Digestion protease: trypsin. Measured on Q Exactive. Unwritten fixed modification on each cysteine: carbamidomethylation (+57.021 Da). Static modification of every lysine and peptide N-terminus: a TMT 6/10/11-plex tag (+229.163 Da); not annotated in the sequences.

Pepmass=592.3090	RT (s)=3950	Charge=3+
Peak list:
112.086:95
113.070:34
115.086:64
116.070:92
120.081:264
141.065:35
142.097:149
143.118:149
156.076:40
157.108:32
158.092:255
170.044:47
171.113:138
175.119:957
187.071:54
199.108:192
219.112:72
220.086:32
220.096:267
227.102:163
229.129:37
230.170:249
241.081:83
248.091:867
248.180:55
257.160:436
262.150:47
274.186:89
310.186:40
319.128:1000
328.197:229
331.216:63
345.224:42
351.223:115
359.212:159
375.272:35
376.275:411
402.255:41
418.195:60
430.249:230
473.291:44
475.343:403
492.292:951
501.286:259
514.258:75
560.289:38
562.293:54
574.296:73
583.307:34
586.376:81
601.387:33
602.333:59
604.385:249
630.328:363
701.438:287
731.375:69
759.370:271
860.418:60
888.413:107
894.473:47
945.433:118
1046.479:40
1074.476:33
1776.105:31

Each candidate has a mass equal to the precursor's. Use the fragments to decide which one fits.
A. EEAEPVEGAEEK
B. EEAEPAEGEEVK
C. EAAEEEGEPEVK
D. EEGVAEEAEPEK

C. Count of matched b and y ions: 2 for A, 4 for B, 13 for C and 2 for D.

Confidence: 99%
Assigned peaks:
y1	376.275
y2	475.343
y3	604.385
y4	701.438
y4^2	351.223
b1	359.212
b2	430.249
b3	501.286
b4	630.328
b5	759.370
b6	888.413
b7	945.433
b8	1074.476
y3-H2O	586.376
a1	331.216
a2	402.255
a3	473.291
a4	602.333
a5	731.375
a6	860.418
a8	1046.479
cleaved tag	230.170